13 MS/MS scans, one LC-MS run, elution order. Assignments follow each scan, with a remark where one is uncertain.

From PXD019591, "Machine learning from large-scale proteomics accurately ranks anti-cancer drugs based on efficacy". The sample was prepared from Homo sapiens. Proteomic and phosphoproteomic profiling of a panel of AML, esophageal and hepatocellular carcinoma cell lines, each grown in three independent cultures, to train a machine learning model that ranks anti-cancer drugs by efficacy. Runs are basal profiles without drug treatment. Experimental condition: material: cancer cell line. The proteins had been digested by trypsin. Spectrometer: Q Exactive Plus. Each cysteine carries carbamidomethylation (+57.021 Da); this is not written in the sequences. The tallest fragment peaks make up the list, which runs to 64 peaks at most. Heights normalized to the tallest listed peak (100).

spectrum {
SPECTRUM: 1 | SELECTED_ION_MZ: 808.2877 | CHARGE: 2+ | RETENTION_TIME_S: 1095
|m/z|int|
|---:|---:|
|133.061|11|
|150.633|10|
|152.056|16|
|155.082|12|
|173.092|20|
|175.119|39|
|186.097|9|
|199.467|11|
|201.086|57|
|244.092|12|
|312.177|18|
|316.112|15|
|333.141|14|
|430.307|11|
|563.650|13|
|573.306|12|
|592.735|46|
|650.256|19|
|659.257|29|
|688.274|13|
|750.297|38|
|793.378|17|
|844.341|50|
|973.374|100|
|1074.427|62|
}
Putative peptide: AEDQTESS(ph)CESHR
Certainty: 75%
Other contenders: AEDQTES(ph)SCESHR, 15%; AEDQTESSCES(ph)HR, 5%
Identified fragments (best match): 173.092 = a2, 175.119 = y1, 201.086 = b2, 244.092 = int. DQ, 312.177 = y2, 316.112 = b3, 659.257 = y11-H3PO4 2+, 688.274 = y5, 844.341 = y7-H3PO4, 973.374 = y8-H3PO4, 1074.427 = y9-H3PO4

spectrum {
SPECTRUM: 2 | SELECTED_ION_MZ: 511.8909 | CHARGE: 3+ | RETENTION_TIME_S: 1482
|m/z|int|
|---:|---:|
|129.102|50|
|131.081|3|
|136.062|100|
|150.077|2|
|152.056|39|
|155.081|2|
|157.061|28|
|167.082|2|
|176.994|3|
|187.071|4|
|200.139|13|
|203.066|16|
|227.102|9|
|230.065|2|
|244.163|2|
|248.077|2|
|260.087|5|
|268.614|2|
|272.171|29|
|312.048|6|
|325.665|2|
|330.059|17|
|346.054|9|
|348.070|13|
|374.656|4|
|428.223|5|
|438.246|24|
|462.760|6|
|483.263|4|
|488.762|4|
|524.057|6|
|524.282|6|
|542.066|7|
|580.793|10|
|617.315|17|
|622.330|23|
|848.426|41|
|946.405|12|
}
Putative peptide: SDGEAKPEPSPS(ph)PR
Certainty: 98%
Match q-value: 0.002
Identified fragments: 203.066 = b2, 260.087 = b3, 268.614 = y4 2+, 272.171 = y2, 438.246 = y4-H3PO4, 488.762 = y9-H3PO4 2+, 524.282 = y10-H3PO4 2+, 617.315 = y12-H3PO4 2+, 622.330 = y6-H3PO4, 848.426 = y8-H3PO4, 946.405 = y8

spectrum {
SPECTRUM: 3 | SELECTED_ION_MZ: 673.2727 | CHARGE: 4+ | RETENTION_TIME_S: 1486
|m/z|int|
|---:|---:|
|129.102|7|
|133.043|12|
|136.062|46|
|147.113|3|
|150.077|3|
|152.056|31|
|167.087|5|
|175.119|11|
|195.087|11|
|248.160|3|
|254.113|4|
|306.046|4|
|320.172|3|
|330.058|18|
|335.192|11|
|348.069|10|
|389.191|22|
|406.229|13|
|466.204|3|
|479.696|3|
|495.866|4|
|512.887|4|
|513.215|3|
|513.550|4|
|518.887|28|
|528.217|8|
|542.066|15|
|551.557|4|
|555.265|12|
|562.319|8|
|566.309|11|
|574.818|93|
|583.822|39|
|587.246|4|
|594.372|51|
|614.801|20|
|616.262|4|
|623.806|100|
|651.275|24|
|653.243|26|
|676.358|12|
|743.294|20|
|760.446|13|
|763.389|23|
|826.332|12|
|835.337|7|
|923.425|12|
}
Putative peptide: HGPSSSHMHNTGADS(ph)PSCSNGVASTK
Certainty: 98%
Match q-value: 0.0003
Identified fragments: 129.102 = y1-H2O, 133.043 = immonium C(cam), 147.113 = y1, 195.087 = b2, 248.160 = y2, 335.192 = y3, 406.229 = y4, 466.204 = b5, 479.696 = b9 2+, 562.319 = y6, 587.246 = b11 2+, 651.275 = b13 2+, 676.358 = y7, 743.294 = b15-H3PO4 2+, 763.389 = y8, 835.337 = b17-H3PO4 2+, 923.425 = y9

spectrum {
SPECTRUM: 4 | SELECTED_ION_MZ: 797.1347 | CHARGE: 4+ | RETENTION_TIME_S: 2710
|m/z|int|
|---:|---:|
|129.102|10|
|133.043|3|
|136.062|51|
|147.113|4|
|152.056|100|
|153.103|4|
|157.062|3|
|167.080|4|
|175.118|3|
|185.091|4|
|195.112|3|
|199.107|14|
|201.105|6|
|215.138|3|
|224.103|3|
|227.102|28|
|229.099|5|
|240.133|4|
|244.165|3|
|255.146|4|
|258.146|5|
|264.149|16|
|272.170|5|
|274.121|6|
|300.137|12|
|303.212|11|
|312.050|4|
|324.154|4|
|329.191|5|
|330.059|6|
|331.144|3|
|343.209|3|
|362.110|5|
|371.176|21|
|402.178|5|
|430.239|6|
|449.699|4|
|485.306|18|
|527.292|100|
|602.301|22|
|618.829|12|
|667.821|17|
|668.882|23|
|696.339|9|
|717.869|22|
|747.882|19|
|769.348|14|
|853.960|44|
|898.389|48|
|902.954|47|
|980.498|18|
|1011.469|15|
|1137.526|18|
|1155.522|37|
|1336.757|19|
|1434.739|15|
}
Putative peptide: ARGPEEEEIGSPEPMAAPASASQKLS(ph)PLQK
Certainty: 65%
Other contenders: ARGPEEEEIGSPEPMAAPAS(ph)ASQKLSPLQK, 10%; ARGPEEEEIGSPEPMAAPASAS(ph)QKLSPLQK, 10%
Identified fragments (best match): 129.102 = y1-H2O, 147.113 = y1, 240.133 = int. AAP, 258.146 = y2-NH3, 274.121 = int. MAA, 300.137 = int. PMA, 324.154 = int. PEP, 371.176 = int. PMAA, 449.699 = b8 2+, 485.306 = y4, 602.301 = y17 3+, 668.882 = y13-H3PO4 2+, 717.869 = y13 2+, 769.348 = b7, 853.960 = y17-H3PO4 2+, 898.389 = b8, 902.954 = y17 2+, 1011.469 = b9, 1137.526 = b11-H2O, 1155.522 = b11, 1336.757 = y13-H3PO4, 1434.739 = y13

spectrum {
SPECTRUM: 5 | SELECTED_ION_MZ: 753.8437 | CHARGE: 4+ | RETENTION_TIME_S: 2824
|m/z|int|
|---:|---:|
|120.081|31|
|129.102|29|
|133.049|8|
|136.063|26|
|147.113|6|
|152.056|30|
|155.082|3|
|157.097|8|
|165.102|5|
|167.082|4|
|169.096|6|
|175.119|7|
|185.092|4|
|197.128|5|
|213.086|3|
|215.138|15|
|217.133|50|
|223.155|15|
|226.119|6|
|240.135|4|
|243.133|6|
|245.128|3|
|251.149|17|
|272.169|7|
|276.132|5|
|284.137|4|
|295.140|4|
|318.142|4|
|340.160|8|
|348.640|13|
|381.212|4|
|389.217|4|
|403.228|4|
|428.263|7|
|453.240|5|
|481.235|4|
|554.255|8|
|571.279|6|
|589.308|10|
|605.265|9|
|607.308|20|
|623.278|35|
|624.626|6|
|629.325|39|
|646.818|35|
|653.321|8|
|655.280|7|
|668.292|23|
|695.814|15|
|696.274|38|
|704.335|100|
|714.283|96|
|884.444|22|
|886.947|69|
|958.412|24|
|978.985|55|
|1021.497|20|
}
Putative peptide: HISESCPFPSPGGQLAEVHSVS(ph)PEQGAK
Certainty: 65%
Other contenders: HISESCPFPSPGGQLAEVHS(ph)VSPEQGAK, 25%
Identified fragments (best match): 120.081 = immonium F, 129.102 = y1-H2O, 147.113 = y1, 155.082 = int. PG, 157.097 = int. PS-CO, 167.082 = int. PS-H2O, 185.092 = int. PS, 217.133 = int. PF-CO, 223.155 = a2, 245.128 = int. PF, 251.149 = b2, 340.160 = int. PGGQ, 348.640 = b6-H2O 2+, 403.228 = y4, 554.255 = b5, 629.325 = y6, 668.292 = b13-H2O 2+, 696.274 = b6-H2O, 714.283 = b6, 884.444 = y9-H3PO4, 886.947 = y18-H3PO4 2+, 958.412 = b8, 978.985 = y20-H3PO4 2+, 1021.497 = y10-H3PO4

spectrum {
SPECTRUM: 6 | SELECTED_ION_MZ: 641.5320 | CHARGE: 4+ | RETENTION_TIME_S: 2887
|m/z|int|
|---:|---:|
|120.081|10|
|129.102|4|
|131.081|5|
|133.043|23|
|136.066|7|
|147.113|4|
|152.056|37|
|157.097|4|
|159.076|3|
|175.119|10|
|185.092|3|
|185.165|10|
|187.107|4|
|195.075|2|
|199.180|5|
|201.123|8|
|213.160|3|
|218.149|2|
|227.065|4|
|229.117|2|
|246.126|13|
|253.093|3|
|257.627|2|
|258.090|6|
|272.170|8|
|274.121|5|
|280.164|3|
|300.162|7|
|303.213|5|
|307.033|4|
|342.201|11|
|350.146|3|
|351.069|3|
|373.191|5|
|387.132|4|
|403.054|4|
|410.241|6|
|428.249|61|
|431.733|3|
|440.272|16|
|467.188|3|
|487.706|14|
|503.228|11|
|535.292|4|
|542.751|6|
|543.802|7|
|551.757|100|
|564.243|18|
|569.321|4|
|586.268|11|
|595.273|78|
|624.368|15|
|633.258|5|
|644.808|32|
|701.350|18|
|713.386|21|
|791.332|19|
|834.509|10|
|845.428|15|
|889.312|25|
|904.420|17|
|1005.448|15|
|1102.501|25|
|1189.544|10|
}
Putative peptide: SAS(ph)PHDVDLCLVSPCEFEHRK
Certainty: 90%
Other contenders: S(ph)ASPHDVDLCLVSPCEFEHRK, 5%
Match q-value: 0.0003
Identified fragments (best match): 120.081 = immonium F, 129.102 = y1-H2O, 131.081 = a2, 133.043 = immonium C(cam), 147.113 = y1, 157.097 = int. SP-CO, 159.076 = b2, 185.092 = int. SP, 185.165 = int. LV-CO, 187.107 = int. VS, 201.123 = int. DL-CO, 213.160 = int. LV, 229.117 = int. DL, 246.126 = int. LC-CO, 253.093 = int. HD, 258.090 = int. PC, 274.121 = int. LC, 303.213 = y2, 350.146 = int. PHD, 373.191 = int. CLV, 387.132 = int. PCE, 440.272 = y3, 467.188 = int. HDVD, 503.228 = y7 2+, 542.751 = y8-H2O 2+, 551.757 = y8 2+, 564.243 = int. PHDVD, 569.321 = y4, 586.268 = y9-H2O 2+, 595.273 = y9 2+, 644.808 = y10 2+, 701.350 = y11 2+, 791.332 = b8-H3PO4, 845.428 = y6, 889.312 = b8, 904.420 = b9-H3PO4, 1005.448 = y7, 1102.501 = y8, 1189.544 = y9

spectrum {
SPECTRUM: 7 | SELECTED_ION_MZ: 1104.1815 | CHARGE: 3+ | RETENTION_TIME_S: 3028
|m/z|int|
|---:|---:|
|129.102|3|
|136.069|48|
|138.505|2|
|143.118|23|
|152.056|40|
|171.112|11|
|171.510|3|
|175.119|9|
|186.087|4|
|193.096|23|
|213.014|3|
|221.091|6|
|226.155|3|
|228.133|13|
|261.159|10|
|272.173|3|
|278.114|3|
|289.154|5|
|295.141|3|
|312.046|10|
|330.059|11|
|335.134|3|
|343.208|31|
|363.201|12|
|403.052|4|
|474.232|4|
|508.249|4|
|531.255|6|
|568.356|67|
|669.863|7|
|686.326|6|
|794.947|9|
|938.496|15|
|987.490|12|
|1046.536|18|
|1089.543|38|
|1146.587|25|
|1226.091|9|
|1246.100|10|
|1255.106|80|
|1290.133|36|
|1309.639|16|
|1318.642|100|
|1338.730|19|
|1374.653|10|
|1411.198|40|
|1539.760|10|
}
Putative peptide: GIGYGQGAGCLSTDTGEHLGLQFQQS(ph)PKPAR
Certainty: 90%
Identified fragments: 143.118 = a2, 171.112 = b2, 175.119 = y1, 186.087 = int. GQ, 193.096 = int. GY-CO, 221.091 = int. GY, 226.155 = int. PK, 228.133 = b3, 278.114 = int. GYG, 343.208 = y3, 568.356 = y5, 669.863 = y12-H3PO4 2+, 686.326 = b8-H2O, 938.496 = y17-H3PO4 2+, 987.490 = y17 2+, 1046.536 = y19-H3PO4 2+, 1146.587 = y21-H3PO4 2+, 1255.106 = y23-H3PO4 2+, 1338.730 = y12-H3PO4

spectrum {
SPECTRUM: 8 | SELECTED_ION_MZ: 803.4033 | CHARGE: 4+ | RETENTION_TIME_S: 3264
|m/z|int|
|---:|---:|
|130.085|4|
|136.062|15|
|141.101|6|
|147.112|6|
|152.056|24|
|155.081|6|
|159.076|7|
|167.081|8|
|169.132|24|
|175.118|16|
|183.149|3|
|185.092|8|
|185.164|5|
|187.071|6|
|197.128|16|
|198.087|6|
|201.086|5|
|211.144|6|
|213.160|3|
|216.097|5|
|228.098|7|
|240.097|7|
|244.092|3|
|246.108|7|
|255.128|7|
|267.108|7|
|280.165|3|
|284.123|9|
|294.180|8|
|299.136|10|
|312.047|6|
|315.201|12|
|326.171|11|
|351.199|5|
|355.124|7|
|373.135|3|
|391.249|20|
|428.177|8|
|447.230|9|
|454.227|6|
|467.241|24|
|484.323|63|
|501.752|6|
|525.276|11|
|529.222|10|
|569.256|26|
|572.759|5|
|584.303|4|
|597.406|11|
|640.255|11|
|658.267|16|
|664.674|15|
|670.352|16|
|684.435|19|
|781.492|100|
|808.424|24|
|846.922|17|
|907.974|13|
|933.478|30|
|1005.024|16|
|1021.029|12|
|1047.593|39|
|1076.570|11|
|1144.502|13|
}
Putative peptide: LVNTLNTIPSLGQS(ph)PGPVVVSNNSSAHGSQR
Certainty: 25%
Other contenders: LVNT(ph)LNTIPSLGQSPGPVVVSNNSSAHGSQR, 15%; LVNTLNT(ph)IPSLGQSPGPVVVSNNSSAHGSQR, 10%; LVNTLNTIPS(ph)LGQSPGPVVVSNNSSAHGSQR, 10%
Identified fragments (best match): 175.118 = y1, 185.164 = a2, 213.160 = b2, 447.230 = y4, 572.759 = y11 2+, 846.922 = y17 2+, 1144.502 = y11

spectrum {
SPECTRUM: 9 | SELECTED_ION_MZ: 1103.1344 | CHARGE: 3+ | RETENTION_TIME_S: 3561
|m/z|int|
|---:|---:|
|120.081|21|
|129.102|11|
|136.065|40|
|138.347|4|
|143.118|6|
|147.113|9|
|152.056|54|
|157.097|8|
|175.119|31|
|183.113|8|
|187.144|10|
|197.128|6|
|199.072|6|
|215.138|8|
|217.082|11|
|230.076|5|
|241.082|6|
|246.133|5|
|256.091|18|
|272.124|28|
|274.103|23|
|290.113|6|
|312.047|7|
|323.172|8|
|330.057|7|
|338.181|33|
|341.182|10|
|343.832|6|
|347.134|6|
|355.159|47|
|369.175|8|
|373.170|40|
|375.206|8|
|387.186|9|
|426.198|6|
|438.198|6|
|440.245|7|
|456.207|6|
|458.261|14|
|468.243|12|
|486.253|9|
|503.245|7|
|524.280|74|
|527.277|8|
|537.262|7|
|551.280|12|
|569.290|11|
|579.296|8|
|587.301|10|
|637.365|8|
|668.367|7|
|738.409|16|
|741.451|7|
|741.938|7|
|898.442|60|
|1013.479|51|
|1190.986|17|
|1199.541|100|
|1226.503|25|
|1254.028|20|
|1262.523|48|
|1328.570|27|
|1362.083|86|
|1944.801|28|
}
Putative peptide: VGDTITVAAWNHSAS(ph)MEEEGEDCTLSVYR
Certainty: 70%
Other contenders: VGDTITVAAWNHS(ph)ASMEEEGEDCTLSVYR, 25%
Identified fragments (best match): 129.102 = a2, 157.097 = b2, 175.119 = y1, 187.144 = int. TI-CO, 197.128 = int. TI-H2O, 199.072 = int. DT-H2O, 215.138 = int. TI, 217.082 = int. DT, 256.091 = int. GDT-H2O, 272.124 = b3, 274.103 = int. GDT, 338.181 = y2, 355.159 = b4-H2O, 373.170 = b4, 387.186 = int. GDTI, 458.261 = a5, 468.243 = b5-H2O, 486.253 = b5, 524.280 = y4, 569.290 = b6-H2O, 587.301 = b6, 637.365 = y5, 738.409 = y6, 898.442 = y7, 1013.479 = y8, 1199.541 = y10, 1262.523 = y22-H3PO4 2+, 1328.570 = y11, 1944.801 = y17-H3PO4

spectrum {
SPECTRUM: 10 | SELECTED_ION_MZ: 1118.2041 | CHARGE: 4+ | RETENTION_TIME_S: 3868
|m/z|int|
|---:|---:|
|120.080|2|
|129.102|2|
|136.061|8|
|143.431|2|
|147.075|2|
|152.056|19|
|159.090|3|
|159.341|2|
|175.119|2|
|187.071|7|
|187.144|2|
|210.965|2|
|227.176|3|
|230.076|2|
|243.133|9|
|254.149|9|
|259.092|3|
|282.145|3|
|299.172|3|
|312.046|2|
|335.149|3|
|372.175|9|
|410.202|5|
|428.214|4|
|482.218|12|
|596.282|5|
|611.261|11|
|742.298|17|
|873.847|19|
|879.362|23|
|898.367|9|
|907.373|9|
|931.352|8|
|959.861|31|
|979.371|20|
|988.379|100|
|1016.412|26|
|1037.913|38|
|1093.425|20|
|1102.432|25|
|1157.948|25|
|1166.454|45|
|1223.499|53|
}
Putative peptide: EGIQWEAKEDNS(ph)EGEEILEEVGGDLEEEDDHHMEFCR
Certainty: 90%
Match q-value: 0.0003
Identified fragments: 120.080 = immonium F, 159.090 = immonium W, 175.119 = y1, 187.071 = b2, 227.176 = int. IL, 230.076 = int. DN, 243.133 = int. EI, 259.092 = int. EE, 282.145 = b3-H2O, 299.172 = int. GIQ, 335.149 = y2, 372.175 = int. EEI, 410.202 = b4-H2O, 428.214 = b4, 482.218 = y3, 596.282 = b5-H2O, 611.261 = y4, 742.298 = y5, 873.847 = y13 2+, 879.362 = y6, 907.373 = b16-H3PO4 2+, 931.352 = y14 2+, 959.861 = y15 2+, 979.371 = y16-H2O 2+, 988.379 = y16 2+, 1016.412 = y7, 1037.913 = y17 2+, 1093.425 = y18-H2O 2+, 1102.432 = y18 2+, 1157.948 = y19-H2O 2+, 1223.499 = y20 2+

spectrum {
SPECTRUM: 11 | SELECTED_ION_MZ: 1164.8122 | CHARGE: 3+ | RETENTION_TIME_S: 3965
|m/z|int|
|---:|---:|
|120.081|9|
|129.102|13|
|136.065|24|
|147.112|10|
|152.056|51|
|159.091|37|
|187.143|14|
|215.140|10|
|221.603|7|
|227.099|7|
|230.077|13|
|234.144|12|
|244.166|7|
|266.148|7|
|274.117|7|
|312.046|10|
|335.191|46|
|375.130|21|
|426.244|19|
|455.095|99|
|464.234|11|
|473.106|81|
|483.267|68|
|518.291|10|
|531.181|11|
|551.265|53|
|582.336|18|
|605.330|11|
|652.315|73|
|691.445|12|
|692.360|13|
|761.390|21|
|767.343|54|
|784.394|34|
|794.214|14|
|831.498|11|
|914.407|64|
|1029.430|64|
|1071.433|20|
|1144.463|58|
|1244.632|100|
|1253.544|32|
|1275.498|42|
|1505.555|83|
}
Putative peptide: KLEFSSS(ph)PDSLSTINDWDDMDDFDTSETSK
Certainty: 95%
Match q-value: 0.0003
Identified fragments: 120.081 = immonium F, 129.102 = y1-H2O, 147.112 = y1, 159.091 = immonium W, 187.143 = int. TI-CO, 215.140 = int. TI, 230.077 = int. ND, 234.144 = y2, 335.191 = y3, 464.234 = y4, 518.291 = b4, 531.181 = int. NDWD, 551.265 = y5, 605.330 = b5, 652.315 = y6, 692.360 = b6, 761.390 = b7-H3PO4, 767.343 = y7, 914.407 = y8, 1029.430 = y9, 1071.433 = b9, 1144.463 = y10, 1253.544 = b11-H2O, 1275.498 = y11, 1505.555 = y13

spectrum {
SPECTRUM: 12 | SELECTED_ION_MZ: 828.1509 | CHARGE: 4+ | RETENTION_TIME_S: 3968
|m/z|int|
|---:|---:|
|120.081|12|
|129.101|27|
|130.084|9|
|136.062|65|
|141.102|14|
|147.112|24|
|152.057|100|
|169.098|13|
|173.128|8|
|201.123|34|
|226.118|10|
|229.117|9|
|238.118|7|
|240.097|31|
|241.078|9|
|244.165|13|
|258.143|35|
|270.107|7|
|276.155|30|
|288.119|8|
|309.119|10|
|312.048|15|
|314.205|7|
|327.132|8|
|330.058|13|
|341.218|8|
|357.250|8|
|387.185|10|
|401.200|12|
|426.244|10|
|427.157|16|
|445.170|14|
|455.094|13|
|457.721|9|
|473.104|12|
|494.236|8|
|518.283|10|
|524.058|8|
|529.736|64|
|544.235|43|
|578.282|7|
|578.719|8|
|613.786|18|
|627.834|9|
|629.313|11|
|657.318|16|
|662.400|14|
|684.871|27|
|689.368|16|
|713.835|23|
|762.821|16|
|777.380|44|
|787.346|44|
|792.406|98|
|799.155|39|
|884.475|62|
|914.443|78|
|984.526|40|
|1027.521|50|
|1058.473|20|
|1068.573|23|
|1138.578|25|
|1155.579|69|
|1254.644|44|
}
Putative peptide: EQS(ph)PSQHGKDPASLLASELVQLHMQLEEK
Certainty: 75%
Other contenders: EQSPS(ph)QHGKDPASLLASELVQLHMQLEEK, 15%
Identified fragments (best match): 129.101 = y1-H2O, 130.084 = y1-NH3, 141.102 = int. PA-CO, 147.112 = y1, 169.098 = int. PA, 173.128 = int. SL-CO, 201.123 = int. SL, 240.097 = b2-H2O, 241.078 = b2-NH3, 258.143 = y2-H2O, 270.107 = int. ASE-H2O, 276.155 = y2, 288.119 = int. ASE, 314.205 = int. SLL, 327.132 = b3-H3PO4, 341.218 = int. LVQ, 387.185 = y3-H2O, 401.200 = int. LASE, 457.721 = y7 2+, 518.283 = y4, 578.719 = b10-H2O 2+, 627.834 = y10 2+, 629.313 = y5-NH3, 762.821 = b14-H2O 2+, 777.380 = y6, 792.406 = y13 2+, 884.475 = y15 2+, 914.443 = y7, 984.526 = y17 2+, 1027.521 = y8, 1068.573 = y19 2+, 1155.579 = y9, 1254.644 = y10

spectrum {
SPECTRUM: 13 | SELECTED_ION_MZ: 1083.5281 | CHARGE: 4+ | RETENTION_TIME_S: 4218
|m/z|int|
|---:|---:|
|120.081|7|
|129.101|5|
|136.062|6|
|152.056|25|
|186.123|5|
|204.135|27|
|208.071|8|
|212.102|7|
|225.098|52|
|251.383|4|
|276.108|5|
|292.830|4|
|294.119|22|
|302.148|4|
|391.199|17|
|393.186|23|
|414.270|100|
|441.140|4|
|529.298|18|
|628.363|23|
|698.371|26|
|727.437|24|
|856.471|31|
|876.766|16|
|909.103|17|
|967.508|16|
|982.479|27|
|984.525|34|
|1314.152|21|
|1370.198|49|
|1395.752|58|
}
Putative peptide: SHS(ph)VGGPLQNIDFTQRPFHGIS(ph)TVSLPNSLQEVVDPLGK
Certainty: 30%
Other contenders: SHS(ph)VGGPLQNIDFTQRPFHGISTVS(ph)LPNSLQEVVDPLGK, 15%; SHS(ph)VGGPLQNIDFTQRPFHGIST(ph)VSLPNSLQEVVDPLGK, 15%; SHS(ph)VGGPLQNIDFT(ph)QRPFHGISTVSLPNSLQEVVDPLGK, 10%
Identified fragments (best match): 120.081 = immonium F, 129.101 = y1-H2O, 186.123 = y2-H2O, 204.135 = y2, 212.102 = int. PN, 225.098 = b2, 294.119 = b3-H3PO4, 393.186 = b4-H3PO4, 414.270 = y4, 529.298 = y5, 628.363 = y6, 698.371 = y13 2+, 727.437 = y7, 856.471 = y8, 967.508 = y9-NH3, 982.479 = b18-H3PO4 2+, 984.525 = y9, 1395.752 = y13